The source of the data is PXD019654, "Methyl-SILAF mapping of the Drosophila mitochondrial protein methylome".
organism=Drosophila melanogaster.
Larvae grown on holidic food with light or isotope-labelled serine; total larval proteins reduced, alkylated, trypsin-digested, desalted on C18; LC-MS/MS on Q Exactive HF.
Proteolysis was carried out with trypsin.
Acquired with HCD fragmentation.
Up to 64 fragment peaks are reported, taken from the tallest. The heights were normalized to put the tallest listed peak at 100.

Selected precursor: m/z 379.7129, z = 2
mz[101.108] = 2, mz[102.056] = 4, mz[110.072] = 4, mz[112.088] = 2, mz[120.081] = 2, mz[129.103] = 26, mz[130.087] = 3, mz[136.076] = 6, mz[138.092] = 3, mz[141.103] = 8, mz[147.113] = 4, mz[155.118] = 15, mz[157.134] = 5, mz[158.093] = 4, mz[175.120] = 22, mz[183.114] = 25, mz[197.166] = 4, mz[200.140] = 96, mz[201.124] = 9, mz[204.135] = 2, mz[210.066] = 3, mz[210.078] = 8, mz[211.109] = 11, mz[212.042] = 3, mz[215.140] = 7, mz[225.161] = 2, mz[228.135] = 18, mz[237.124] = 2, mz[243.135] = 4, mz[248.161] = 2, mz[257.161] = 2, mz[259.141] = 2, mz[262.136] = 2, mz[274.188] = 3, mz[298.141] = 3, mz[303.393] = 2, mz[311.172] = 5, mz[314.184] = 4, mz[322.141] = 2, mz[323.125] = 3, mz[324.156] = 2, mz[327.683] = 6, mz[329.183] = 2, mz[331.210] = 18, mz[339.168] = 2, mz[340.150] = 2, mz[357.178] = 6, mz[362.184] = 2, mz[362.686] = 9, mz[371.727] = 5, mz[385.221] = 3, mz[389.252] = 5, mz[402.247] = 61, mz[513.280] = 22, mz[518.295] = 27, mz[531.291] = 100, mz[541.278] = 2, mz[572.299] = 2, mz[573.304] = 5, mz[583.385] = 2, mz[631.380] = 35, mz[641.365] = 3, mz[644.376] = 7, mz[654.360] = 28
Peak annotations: 175.120 = y1 +R, 274.188 = y2 +V, 331.210 = y3 +G, 402.247 = y4 +A, 531.291 = y5 +E, 644.376 = y6 +L, 228.135 = b2 +NL, 357.178 = b3 +E, 158.093 = y1-17, 257.161 = y2-17, 314.184 = y3-17, 385.221 = y4-17, 513.280 = y5-18, 211.109 = b2-17, 339.168 = b3-18, 340.150 = b3-17, 200.140 = a2, 329.183 = a3, 215.140 = int(LE-28), 243.135 = int(LE), 102.056 = imm. E, 112.088 = imm. R-17
Assignment: NLEAGVR
ID confidence: confident, 99%
Alternative assignments: none in contention
Modified residues: none
Theoretical neutral mass: 757.4083 Da
Error: +3.9 ppm
Backbone bonds with an ion: 6 of 6
Protein: MICOS complex subunit (Mic26-27, Q9VEY5)
Protein's organism: Drosophila melanogaster
Precursor neutral mass: 757.411 Da
Order not shown by the fragments: none